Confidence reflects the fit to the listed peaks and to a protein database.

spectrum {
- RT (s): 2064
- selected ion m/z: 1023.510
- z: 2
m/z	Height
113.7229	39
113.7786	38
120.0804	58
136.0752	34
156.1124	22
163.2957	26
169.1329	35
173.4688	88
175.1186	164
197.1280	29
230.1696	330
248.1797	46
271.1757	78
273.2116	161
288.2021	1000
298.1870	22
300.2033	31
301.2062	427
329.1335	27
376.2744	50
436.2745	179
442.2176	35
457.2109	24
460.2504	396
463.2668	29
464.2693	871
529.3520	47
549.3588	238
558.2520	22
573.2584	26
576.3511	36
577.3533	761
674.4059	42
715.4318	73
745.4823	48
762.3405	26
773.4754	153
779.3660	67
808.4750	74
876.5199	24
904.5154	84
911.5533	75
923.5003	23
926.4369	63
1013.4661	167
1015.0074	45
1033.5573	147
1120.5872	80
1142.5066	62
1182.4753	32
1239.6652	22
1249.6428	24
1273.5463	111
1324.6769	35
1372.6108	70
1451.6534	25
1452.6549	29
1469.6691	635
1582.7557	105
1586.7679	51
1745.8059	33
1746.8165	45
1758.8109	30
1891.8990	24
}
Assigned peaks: 288.2021 -> y2; 464.2693 -> b2; 577.3533 -> b3; 1469.6691 -> y13; 301.2062 -> b1; 460.2504 -> y4; 230.1696 -> tag ion; 549.3588 -> a3; 436.2745 -> a2; 1013.4661 -> y9; 175.1186 -> y1; 273.2116 -> a1; 773.4754 -> b5; 1033.5573 -> b7; 1273.5463 -> y11; 1582.7557 -> y14; 904.5154 -> b6; 1120.5872 -> b8; 271.1757 -> y2-NH3; 1372.6108 -> y12; 779.3660 -> y7; 926.4369 -> y8; 1142.5066 -> y10; 120.0804 -> immonium F; 1586.7679 -> b12; 745.4823 -> a5; 1746.8165 -> y15 isotope; 674.4059 -> b4; 169.1329 -> internal-PV-CO; 1324.6769 -> b10; 136.0752 -> immonium Y; 1745.8059 -> y15; 1758.8109 -> b14; 197.1280 -> internal-PV; 1452.6549 -> y13-NH3; 762.3405 -> y7-NH3; 1451.6534 -> y13-H2O; 1249.6428 -> b9-H2O; 457.2109 -> internal-PVME; 876.5199 -> a6; 558.2520 -> y5-NH3
Shortlist:
* [+229.1629]-AYLPVMESFGFN[+0.9840]GDLR, 99%
Formula: C91[13C]4H141N20[15N]O27S; Calculated mass: 2045.0131 Da; Explained intensity: 88%; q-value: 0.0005; Source protein: Elongation factor 2 (CTHT_0033570, G0S5T7); Protein positions: 772-787; Species: Chaetomium thermophilum; Precursor neutral mass: 2045.005 Da; Stretches of unproven order: F11-N12, G13-D14

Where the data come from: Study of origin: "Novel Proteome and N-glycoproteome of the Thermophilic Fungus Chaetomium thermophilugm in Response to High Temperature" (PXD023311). Origin (species): Thermochaetoides thermophila. The enzyme used for digestion was trypsin. Spectra were recorded on Q Exactive Plus using HCD fragmentation.